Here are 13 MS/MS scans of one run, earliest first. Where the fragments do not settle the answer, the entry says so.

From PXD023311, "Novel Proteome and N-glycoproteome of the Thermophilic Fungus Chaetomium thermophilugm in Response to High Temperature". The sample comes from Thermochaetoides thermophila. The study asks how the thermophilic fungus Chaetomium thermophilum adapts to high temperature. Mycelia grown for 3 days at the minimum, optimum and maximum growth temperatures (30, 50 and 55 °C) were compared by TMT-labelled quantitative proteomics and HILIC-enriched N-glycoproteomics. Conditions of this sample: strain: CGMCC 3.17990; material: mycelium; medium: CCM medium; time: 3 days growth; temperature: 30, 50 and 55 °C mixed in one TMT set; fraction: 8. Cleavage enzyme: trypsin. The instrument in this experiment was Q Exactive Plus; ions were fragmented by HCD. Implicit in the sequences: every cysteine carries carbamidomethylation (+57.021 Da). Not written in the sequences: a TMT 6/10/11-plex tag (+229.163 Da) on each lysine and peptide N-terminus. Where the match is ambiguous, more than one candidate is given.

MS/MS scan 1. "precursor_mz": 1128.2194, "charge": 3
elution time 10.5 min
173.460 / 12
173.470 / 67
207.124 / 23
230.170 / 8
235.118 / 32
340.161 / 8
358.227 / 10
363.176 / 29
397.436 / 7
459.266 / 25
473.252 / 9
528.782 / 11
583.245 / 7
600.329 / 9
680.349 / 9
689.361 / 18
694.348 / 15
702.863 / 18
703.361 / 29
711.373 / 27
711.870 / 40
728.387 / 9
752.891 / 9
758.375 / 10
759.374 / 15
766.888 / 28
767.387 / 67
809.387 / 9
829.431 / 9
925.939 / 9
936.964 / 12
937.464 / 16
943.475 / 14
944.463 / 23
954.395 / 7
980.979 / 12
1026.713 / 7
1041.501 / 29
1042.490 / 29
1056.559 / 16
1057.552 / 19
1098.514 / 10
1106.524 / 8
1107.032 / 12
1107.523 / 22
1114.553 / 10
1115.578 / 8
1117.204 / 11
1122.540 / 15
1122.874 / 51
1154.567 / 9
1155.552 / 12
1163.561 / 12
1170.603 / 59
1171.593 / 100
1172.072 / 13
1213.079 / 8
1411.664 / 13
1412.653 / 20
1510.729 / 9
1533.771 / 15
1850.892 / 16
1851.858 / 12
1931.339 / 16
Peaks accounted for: 459.266 -> y_4, 759.374 -> y_7 +QGD, 944.463 -> y_9 +GQ, 1041.501 -> y_10 +P, 1155.552 -> y_11 +N, 1411.664 -> y_14 +GAQ, 1510.729 -> y_15 +V, 1850.892 -> y_18 +PQN(+0.98), 925.939 -> y_18 2+, 1107.032 -> y_21 2+ +PHQ, 358.227 -> b_1 +Q, 600.329 -> b_3 +NQ, 728.387 -> b_4 +Q, 829.431 -> b_5 +T, 943.475 -> b_6 +N, 1056.559 -> b_7 +L, 1170.603 -> b_8 +N, 702.863 -> b_10 2+ +PH, 766.888 -> b_11 2+ +Q, 936.964 -> b_14 2+ +PQN(+0.98), 1114.553 -> b_18 2+, 1098.514 -> y_21-NH3 2+, 711.373 -> b_4-NH3, 694.348 -> b_10-NH3 2+, 758.375 -> b_11-NH3 2+, 1122.540 -> precursor-NH3 3+, 207.124 -> internal PH-CO, 235.118 -> internal PH, 340.161 -> internal QNP, 363.176 -> internal PHQ, 583.245 -> internal PGQQGD, 230.170 -> cleaved tag, 703.361 -> b_10 2+ iso1, 937.464 -> b_14 2+ iso1, 1122.874 -> precursor-NH3 3+ iso1
Candidate sequences:
1) QNQQTNLNPHQPQN(+0.98)VGAQNPGQQGDVQGR: weak
2) QNQQTNLN(+0.98)PHQPQNVGAQNPGQQGDVQGR: very weak
3) QNQQTNLNPHQPQ(+0.98)NVGAQNPGQQGDVQGR: very weak
4) QNQQTNLNPHQ(+0.98)PQNVGAQNPGQQGDVQGR: very weak
Localization is not certain.
Observed mass: 3381.636 Da

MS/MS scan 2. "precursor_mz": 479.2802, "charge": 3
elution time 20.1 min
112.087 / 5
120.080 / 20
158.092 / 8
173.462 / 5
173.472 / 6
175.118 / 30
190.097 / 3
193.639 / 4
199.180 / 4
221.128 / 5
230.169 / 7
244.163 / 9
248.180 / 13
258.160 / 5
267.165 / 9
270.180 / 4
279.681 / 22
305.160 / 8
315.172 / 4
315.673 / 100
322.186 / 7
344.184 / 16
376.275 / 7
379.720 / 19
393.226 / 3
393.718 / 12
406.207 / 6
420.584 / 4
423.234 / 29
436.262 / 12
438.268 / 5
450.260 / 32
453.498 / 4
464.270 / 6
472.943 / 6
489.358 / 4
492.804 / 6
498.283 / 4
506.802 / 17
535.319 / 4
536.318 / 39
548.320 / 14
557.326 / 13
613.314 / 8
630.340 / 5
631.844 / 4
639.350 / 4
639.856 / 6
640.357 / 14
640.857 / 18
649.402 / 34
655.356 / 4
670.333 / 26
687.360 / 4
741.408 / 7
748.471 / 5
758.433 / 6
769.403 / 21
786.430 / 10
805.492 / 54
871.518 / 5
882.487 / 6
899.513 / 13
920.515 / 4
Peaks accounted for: 175.118 -> y_1 +R, 322.186 -> y_2 +F, 423.234 -> y_3 +T, 536.318 -> y_4 +I, 649.402 -> y_5 +L, 748.471 -> y_6 +V, 805.492 -> y_7 +G, 920.515 -> y_8 +D, 193.639 -> b_1 2+ +R, 258.160 -> b_2 2+ +E, 630.340 -> b_3 +D, 315.673 -> b_3 2+, 687.360 -> b_4 +G, 344.184 -> b_4 2+, 786.430 -> b_5 +V, 393.718 -> b_5 2+, 899.513 -> b_6 +L, 450.260 -> b_6 2+, 506.802 -> b_7 2+ +I, 557.326 -> b_8 2+ +T, 158.092 -> y_1-NH3, 305.160 -> y_2-NH3, 406.207 -> y_3-NH3, 498.283 -> b_2-NH3, 613.314 -> b_3-NH3, 670.333 -> b_4-NH3, 769.403 -> b_5-NH3, 882.487 -> b_6-NH3, 548.320 -> b_8-H2O 2+, 758.433 -> a_5, 871.518 -> a_6, 472.943 -> precursor-H2O 3+, 270.180 -> internal GVL, 112.087 -> immonium R-NH3, 120.080 -> immonium F, 230.169 -> cleaved tag
Candidate sequences:
1) REDGVLITFR isolated at M+1: very strong
Explained intensity: 73%
Backbone bonds with an ion: 9 of 9
Observed mass: 1434.819 Da (M+1 peak)

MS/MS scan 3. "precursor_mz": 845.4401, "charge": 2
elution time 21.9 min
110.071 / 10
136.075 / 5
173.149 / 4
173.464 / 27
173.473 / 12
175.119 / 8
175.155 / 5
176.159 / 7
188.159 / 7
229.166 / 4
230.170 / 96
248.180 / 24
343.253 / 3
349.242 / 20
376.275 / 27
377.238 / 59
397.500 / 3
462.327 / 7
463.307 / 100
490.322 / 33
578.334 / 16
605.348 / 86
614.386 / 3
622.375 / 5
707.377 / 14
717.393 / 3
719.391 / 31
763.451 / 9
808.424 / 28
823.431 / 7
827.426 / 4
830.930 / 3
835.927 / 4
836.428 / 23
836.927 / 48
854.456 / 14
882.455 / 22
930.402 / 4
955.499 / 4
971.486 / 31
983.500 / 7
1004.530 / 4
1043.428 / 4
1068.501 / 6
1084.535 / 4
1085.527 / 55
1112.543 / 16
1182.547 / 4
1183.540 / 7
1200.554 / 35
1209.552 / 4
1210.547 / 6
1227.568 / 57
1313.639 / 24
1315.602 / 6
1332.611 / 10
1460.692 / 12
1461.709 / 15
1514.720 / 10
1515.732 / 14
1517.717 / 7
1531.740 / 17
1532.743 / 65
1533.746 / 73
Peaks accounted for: 376.275 -> y_1 +K, 463.307 -> y_2 +S, 578.334 -> y_3 +D, 707.377 -> y_4 +E, 808.424 -> y_5 +T, 971.486 -> y_6 +Y, 1085.527 -> y_7 +N, 1200.554 -> y_8 +N(+0.98), 1313.639 -> y_9 +I, 377.238 -> b_1 +F, 490.322 -> b_2 +I, 605.348 -> b_3 +N(+0.98), 719.391 -> b_4 +N, 882.455 -> b_5 +Y, 983.500 -> b_6 +T, 1112.543 -> b_7 +E, 1227.568 -> b_8 +D, 1068.501 -> y_7-NH3, 1182.547 -> y_8-H2O, 1209.552 -> b_8-H2O, 1210.547 -> b_8-NH3, 349.242 -> a_1, 462.327 -> a_2, 854.456 -> a_5, 836.428 -> precursor-H2O 2+, 836.927 -> precursor-NH3 2+, 136.075 -> immonium Y, 230.170 -> cleaved tag
Candidate sequences:
1) FIN(+0.98)NYTEDSK: very strong
Explained intensity: 68%
Backbone bonds with an ion: 9 of 9
Observed mass: 1688.866 Da

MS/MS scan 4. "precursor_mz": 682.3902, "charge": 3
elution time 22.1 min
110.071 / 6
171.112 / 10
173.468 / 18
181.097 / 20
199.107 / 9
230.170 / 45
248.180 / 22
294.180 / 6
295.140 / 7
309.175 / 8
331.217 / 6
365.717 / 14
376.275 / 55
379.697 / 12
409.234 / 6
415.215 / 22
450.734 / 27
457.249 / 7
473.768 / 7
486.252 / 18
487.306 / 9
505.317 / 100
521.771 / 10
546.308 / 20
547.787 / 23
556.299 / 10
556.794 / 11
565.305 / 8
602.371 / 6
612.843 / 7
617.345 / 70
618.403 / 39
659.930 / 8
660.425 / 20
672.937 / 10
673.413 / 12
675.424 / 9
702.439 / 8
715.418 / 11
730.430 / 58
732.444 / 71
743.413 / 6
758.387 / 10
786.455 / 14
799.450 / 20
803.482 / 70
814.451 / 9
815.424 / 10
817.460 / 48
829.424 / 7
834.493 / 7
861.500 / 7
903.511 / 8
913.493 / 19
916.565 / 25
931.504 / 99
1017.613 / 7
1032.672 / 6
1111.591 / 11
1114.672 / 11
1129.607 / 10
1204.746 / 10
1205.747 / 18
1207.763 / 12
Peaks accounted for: 376.275 -> y_1 +K, 505.317 -> y_2 +E, 618.403 -> y_3 +I, 732.444 -> y_4 +N, 803.482 -> y_5 +A, 916.565 -> y_6 +L, 1017.613 -> y_7 +T, 1114.672 -> y_8 +P, 546.308 -> b_3 +STQ, 617.345 -> b_4 +A, 730.430 -> b_5 +L, 817.460 -> b_6 +S, 931.504 -> b_7 +N, 1129.607 -> b_9 +PT, 487.306 -> y_2-H2O, 715.418 -> y_4-NH3, 786.455 -> y_5-NH3, 799.450 -> b_6-H2O, 913.493 -> b_7-H2O, 1111.591 -> b_9-H2O, 702.439 -> a_5, 903.511 -> a_7, 171.112 -> internal PT-CO, 181.097 -> internal PT-H2O, 199.107 -> internal PT, 230.170 -> cleaved tag
Candidate sequences:
1) STQALSNPTLANIEK: very strong
Explained intensity: 67%
Backbone bonds with an ion: 12 of 14
Observed mass: 2044.149 Da

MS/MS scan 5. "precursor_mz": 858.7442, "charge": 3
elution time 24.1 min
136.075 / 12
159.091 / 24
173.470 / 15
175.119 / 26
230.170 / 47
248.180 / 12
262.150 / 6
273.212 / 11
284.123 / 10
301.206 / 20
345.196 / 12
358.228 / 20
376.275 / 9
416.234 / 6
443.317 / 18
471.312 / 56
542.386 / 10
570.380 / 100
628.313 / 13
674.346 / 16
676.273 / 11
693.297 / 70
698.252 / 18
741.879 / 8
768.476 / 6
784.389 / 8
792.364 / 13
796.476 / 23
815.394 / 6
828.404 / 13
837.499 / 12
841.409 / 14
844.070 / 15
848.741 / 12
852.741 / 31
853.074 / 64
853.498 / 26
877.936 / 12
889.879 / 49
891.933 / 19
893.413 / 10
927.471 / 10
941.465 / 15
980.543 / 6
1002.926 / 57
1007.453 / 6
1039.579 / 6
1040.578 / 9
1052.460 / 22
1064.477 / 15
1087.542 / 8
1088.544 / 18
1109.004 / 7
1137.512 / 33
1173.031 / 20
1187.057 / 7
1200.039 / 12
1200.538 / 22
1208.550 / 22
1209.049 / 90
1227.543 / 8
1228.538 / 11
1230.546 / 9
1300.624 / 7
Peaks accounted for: -
Candidate sequences: no confident match
Observed mass: 2573.211 Da

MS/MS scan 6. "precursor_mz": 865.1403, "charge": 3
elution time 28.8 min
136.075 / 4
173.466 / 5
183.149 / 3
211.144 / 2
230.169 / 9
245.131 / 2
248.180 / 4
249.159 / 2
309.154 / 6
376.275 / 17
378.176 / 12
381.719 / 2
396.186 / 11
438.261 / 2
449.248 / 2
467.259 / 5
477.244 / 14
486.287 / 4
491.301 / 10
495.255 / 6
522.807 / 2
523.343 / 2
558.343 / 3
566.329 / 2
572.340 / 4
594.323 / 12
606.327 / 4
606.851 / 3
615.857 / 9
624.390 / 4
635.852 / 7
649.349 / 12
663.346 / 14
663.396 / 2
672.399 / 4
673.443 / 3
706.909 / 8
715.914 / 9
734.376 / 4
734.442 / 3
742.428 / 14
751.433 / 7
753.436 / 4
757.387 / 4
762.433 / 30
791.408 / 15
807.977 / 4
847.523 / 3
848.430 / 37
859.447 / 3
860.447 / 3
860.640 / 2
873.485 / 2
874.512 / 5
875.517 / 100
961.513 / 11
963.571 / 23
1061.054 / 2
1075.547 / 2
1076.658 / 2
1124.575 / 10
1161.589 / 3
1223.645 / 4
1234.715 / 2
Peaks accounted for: 376.275 -> y_1 +K, 491.301 -> y_2 +D, 606.327 -> y_3 +D, 663.346 -> y_4 +G, 791.408 -> y_6 +GA, 848.430 -> y_7 +G, 961.513 -> y_8 +I, 1124.575 -> y_9 +Y, 1223.645 -> y_10 +V, 859.447 -> y_15 2+, 486.287 -> b_3 +GAQ, 649.349 -> b_4 +Y, 762.433 -> b_5 +I, 875.517 -> b_6 +L, 734.442 -> a_5, 847.523 -> a_6, 183.149 -> internal LP-CO, 211.144 -> internal LP, 309.154 -> internal PPN, 396.186 -> internal PPNS, 495.255 -> internal PPNSV, 594.323 -> internal PPNSVV, 136.075 -> immonium Y, 230.169 -> cleaved tag
Candidate sequences:
1) GAQYILPPNSVVYIGGAGDDK isolated at M+1: very strong
Explained intensity: 63%
Backbone bonds with an ion: 13 of 20
Observed mass: 2592.399 Da (M+1 peak)

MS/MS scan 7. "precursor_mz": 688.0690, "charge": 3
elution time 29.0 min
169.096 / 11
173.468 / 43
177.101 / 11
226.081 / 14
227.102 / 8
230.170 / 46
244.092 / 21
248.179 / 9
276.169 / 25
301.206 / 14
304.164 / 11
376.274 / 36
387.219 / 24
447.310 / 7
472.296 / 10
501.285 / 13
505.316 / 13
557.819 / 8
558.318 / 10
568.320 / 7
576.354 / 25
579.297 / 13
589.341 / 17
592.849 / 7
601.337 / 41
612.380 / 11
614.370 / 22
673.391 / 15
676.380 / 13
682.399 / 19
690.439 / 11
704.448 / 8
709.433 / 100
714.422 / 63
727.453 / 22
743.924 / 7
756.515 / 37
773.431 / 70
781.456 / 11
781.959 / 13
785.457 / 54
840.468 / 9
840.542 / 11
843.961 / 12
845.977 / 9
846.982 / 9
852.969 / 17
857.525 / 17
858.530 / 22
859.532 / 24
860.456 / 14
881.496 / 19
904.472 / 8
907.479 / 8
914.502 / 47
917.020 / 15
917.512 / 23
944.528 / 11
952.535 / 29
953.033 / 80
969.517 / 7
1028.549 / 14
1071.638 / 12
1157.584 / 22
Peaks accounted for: -
Candidate sequences: no peptide assigned
Observed mass: 2061.185 Da

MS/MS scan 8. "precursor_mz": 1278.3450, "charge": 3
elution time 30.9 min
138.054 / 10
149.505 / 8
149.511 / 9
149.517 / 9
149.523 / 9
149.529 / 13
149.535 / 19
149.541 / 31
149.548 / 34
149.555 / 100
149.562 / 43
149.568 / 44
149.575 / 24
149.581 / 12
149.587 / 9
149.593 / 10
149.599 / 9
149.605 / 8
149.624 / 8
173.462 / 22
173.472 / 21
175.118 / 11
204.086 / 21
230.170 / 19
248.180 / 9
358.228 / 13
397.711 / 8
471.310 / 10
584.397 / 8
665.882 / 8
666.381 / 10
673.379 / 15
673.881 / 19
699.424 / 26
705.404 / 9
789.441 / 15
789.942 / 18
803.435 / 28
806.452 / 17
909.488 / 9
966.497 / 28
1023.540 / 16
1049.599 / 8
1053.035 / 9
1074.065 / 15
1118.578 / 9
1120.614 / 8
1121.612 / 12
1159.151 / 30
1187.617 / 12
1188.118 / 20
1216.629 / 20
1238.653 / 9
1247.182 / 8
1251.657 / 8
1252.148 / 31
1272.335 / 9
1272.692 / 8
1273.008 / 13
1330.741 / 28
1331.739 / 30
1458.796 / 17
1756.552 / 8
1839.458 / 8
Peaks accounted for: 175.118 -> y_1 +R, 705.404 -> y_6, 806.452 -> y_7 +T, 1120.614 -> y_10 +SQV, 1330.741 -> y_12 +PI, 665.882 -> y_12 2+, 1458.796 -> y_14 +GA, 358.228 -> b_1 +Q, 471.310 -> b_2 +I, 584.397 -> b_3 +L, 699.424 -> b_4 +D, 673.379 -> b_7 2+ +CKE, 803.435 -> b_9 2+ +PY, 966.497 -> b_13 2+, 1187.617 -> b_17 2+, 1251.657 -> b_19 2+ +GA, 1272.335 -> precursor-NH3 3+, 230.170 -> cleaved tag, 666.381 -> y_12 2+ iso1, 673.881 -> b_7 2+ iso1, 1121.612 -> y_10 iso1, 1188.118 -> b_17 2+ iso1, 1331.739 -> y_12 iso1
Candidate sequences:
1) QILDCKEPYPGGDLTLDGAPISQVTFVGQVR isolated at M+1: strong
Explained intensity: 34%
Backbone bonds with an ion: 13 of 30
Observed mass: 3832.013 Da (M+1 peak)

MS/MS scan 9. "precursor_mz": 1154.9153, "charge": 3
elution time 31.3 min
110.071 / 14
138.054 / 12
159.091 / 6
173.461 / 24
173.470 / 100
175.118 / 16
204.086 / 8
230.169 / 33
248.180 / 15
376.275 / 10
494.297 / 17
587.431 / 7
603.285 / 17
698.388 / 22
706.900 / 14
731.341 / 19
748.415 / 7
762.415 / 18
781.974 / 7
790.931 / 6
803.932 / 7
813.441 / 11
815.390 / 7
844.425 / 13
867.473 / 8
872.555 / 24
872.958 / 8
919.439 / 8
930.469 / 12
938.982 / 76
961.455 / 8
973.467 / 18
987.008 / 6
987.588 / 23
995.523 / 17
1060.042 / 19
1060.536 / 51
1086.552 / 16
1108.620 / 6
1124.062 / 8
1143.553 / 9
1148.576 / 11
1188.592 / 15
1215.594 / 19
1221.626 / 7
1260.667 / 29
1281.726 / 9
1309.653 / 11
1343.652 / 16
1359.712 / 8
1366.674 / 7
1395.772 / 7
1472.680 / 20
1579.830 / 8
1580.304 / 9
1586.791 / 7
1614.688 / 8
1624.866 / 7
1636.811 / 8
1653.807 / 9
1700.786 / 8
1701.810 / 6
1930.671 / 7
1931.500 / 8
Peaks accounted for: 175.118 -> y_1 +R, 603.285 -> y_5, 731.341 -> y_6 +Q, 844.425 -> y_7 +L, 973.467 -> y_8 +E, 1086.552 -> y_9 +L, 1215.594 -> y_10 +E, 1343.652 -> y_11 +Q, 1472.680 -> y_12 +E, 1700.786 -> y_14 +DI, 919.439 -> y_15 2+ +H, 587.431 -> b_1 +K, 872.555 -> b_4 +AVD, 987.588 -> b_5 +D, 494.297 -> b_5 2+, 1281.726 -> b_7 +FF, 1395.772 -> b_8 +N, 698.388 -> b_8 2+, 762.415 -> b_9 2+ +Q, 1624.866 -> b_10 +T, 938.982 -> b_12 2+ +HD, 995.523 -> b_13 2+ +I, 1060.042 -> b_14 2+ +E, 1124.062 -> b_15 2+ +Q, 1188.592 -> b_16 2+ +E, 1309.653 -> b_18 2+ +LE, 961.455 -> y_16-NH3 2+, 803.932 -> b_10-H2O 2+, 872.958 -> b_11-NH3 2+, 930.469 -> b_12-NH3 2+, 987.008 -> b_13-NH3 2+, 1148.576 -> precursor-H2O 3+, 110.071 -> immonium H, 230.169 -> cleaved tag, 1060.536 -> b_14 2+ iso1
Candidate sequences:
1) KAVDDFFNQTHDIEQELELQGQNER isolated at M+1: very strong
Explained intensity: 62%
Backbone bonds with an ion: 18 of 24
Observed mass: 3461.724 Da (M+1 peak)

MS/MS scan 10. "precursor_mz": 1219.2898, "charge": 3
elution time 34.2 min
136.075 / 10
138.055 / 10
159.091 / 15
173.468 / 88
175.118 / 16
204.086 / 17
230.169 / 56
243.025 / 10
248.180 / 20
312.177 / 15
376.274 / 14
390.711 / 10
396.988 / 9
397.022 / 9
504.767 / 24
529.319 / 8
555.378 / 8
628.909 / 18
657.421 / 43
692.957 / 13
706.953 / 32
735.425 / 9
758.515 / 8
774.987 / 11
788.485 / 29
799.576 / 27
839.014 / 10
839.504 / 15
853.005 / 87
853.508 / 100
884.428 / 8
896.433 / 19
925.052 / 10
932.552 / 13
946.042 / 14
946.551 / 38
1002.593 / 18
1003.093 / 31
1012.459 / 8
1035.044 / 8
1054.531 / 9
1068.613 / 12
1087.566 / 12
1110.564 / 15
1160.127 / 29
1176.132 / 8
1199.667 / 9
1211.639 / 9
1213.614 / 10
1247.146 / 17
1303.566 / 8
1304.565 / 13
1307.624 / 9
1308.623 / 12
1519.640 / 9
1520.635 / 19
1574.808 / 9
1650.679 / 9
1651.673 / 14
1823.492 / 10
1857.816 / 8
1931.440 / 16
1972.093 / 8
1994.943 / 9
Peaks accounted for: 175.118 -> y_1 +R, 312.177 -> y_2 +H, 896.433 -> y_7, 1303.566 -> y_10 +EYD, 1519.640 -> y_12 +TD, 1650.679 -> y_13 +M, 799.576 -> b_3 +VLK, 555.378 -> b_7 2+, 628.909 -> b_8 2+ +F, 657.421 -> b_9 2+ +G, 706.953 -> b_10 2+ +V, 788.485 -> b_11 2+ +Y, 853.005 -> b_12 2+ +E, 946.042 -> b_13 2+ +W, 1002.593 -> b_14 2+ +L, 1176.132 -> b_17 2+ +MTD, 136.075 -> immonium Y, 159.091 -> immonium W, 230.169 -> cleaved tag, 853.508 -> b_12 2+ iso1, 946.551 -> b_13 2+ iso1, 1003.093 -> b_14 2+ iso1, 1304.565 -> y_10 iso1, 1520.635 -> y_12 iso1, 1651.673 -> y_13 iso1
Candidate sequences:
1) VLKPGGVFGVYEWLMTDEYDNNNLEHR isolated at M+2: very strong
Explained intensity: 55%
Backbone bonds with an ion: 14 of 26
Observed mass: 3654.848 Da (M+2 peak)

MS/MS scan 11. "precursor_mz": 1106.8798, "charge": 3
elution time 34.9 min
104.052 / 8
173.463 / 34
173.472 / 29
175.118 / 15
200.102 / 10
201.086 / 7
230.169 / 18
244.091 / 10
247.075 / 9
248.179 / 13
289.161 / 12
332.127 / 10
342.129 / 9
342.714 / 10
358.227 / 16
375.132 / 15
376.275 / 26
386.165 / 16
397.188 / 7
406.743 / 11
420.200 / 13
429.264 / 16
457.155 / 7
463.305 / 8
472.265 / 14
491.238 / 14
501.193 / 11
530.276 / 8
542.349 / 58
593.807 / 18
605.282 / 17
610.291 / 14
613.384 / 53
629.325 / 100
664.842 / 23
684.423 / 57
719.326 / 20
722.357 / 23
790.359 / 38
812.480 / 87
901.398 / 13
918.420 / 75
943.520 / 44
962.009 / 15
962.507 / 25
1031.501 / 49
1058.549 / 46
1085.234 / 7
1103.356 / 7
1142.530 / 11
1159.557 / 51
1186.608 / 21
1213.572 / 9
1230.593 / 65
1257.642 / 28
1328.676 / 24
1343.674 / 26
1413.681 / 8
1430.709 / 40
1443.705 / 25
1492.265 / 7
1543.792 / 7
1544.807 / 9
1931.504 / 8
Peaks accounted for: 175.118 -> y_1 +R, 289.161 -> y_2 +N, 420.200 -> y_3 +M, 491.238 -> y_4 +A, 605.282 -> y_5 +N, 719.326 -> y_6 +N, 790.359 -> y_7 +A, 918.420 -> y_8 +Q, 1031.501 -> y_9 +I, 1159.557 -> y_10 +Q, 1230.593 -> y_11 +A, 1343.674 -> y_12 +L, 1430.709 -> y_13 +S, 1543.792 -> y_14 +L, 358.227 -> b_1 +Q, 429.264 -> b_2 +A, 542.349 -> b_3 +I, 613.384 -> b_4 +A, 684.423 -> b_5 +A, 812.480 -> b_6 +Q, 943.520 -> b_7 +M, 1058.549 -> b_8 +D, 1186.608 -> b_9 +Q, 1257.642 -> b_10 +A, 1328.676 -> b_11 +A, 1443.705 -> b_12 +D, 901.398 -> y_8-NH3, 1142.530 -> y_10-NH3, 1213.572 -> y_11-NH3, 1413.681 -> y_13-NH3, 200.102 -> internal AQ, 201.086 -> internal AE, 244.091 -> internal DQ, 247.075 -> internal MD, 332.127 -> internal MAE, 375.132 -> internal QMD, 386.165 -> internal DQAA, 104.052 -> immonium M, 230.169 -> cleaved tag, 1544.807 -> y_14 iso1
Candidate sequences:
1) QAIAAQMDQAADMAELSLAQIQANNAMNR isolated at M+1: very strong
Explained intensity: 71%
Backbone bonds with an ion: 26 of 28
Observed mass: 3317.618 Da (M+1 peak)

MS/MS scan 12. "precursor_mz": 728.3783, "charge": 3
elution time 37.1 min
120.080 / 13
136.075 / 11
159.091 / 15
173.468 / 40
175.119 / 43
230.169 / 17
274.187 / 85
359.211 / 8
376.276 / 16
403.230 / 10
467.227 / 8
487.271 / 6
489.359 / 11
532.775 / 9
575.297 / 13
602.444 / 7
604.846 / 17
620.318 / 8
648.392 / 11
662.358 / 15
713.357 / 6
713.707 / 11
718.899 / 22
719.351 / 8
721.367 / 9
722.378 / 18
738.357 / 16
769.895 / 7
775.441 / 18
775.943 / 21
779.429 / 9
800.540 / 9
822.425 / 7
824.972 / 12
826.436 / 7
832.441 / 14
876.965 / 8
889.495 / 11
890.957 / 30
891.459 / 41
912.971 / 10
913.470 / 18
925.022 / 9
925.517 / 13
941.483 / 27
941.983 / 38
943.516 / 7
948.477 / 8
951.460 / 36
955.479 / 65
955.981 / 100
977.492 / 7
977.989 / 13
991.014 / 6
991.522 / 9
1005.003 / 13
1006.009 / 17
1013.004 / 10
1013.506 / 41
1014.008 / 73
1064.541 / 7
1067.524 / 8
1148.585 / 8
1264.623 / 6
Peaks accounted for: 175.119 -> y_1 +R, 274.187 -> y_2 +V, 403.230 -> y_3 +E, 912.971 -> y_15 2+, 359.211 -> b_1 +E, 487.271 -> b_2 +Q, 719.351 -> b_4 +MT, 832.441 -> b_5 +I, 891.459 -> y_7-NH3, 948.477 -> y_8-NH3, 1148.585 -> y_10-NH3, 722.378 -> precursor-H2O 3+, 159.091 -> immonium W, 230.169 -> cleaved tag, 913.470 -> y_15 2+ iso1
Candidate sequences:
1) EQMTIWSLGQLLEEVR plus a sodium ion in place of a proton (+21.982 Da), site not determined: weak
Observed mass: 2182.113 Da

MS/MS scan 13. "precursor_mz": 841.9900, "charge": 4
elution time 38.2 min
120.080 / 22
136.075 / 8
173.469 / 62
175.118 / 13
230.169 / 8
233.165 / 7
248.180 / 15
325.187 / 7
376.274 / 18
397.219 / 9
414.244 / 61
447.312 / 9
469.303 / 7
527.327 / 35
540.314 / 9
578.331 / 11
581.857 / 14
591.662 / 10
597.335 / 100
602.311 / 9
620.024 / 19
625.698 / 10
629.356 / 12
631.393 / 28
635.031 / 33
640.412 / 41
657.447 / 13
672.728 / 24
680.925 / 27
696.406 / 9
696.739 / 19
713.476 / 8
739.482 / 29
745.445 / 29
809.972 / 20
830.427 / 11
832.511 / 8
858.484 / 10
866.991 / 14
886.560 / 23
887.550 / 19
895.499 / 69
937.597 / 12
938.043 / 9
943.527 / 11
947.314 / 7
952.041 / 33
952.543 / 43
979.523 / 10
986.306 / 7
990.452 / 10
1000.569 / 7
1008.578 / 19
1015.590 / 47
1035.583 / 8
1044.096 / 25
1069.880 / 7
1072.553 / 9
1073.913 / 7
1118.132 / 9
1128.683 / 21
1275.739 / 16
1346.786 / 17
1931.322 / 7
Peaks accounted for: 175.118 -> y_1 +R, 414.244 -> y_4 +PAA, 527.327 -> y_5 +L, 640.412 -> y_6 +L, 739.482 -> y_7 +V, 886.560 -> y_8 +F, 1015.590 -> y_9 +E, 1128.683 -> y_10 +I, 1275.739 -> y_11 +F, 1346.786 -> y_12 +A, 937.597 -> b_5, 469.303 -> b_5 2+, 581.857 -> b_7 2+ +PQ, 631.393 -> b_8 2+ +V, 680.925 -> b_9 2+ +V, 745.445 -> b_10 2+ +E, 809.972 -> b_11 2+ +E, 540.314 -> b_11 3+, 866.991 -> b_12 2+ +N, 578.331 -> b_12 3+, 895.499 -> b_13 2+ +G, 597.335 -> b_13 3+, 952.041 -> b_14 2+ +L, 635.031 -> b_14 3+, 1008.578 -> b_15 2+ +L, 672.728 -> b_15 3+, 1044.096 -> b_16 2+ +A, 696.406 -> b_16 3+, 397.219 -> y_4-NH3, 858.484 -> b_12-NH3 2+, 943.527 -> b_14-NH3 2+, 1035.583 -> b_16-NH3 2+, 325.187 -> internal PQV, 120.080 -> immonium F, 230.169 -> cleaved tag, 696.739 -> b_16 3+ iso1, 952.543 -> b_14 2+ iso1
Candidate sequences:
1) KAHAAPQVVEENGLLAFIEFVLLPAAR isolated at M+3: very strong
Explained intensity: 74%
Backbone bonds with an ion: 19 of 26
Observed mass: 3363.931 Da (M+3 peak)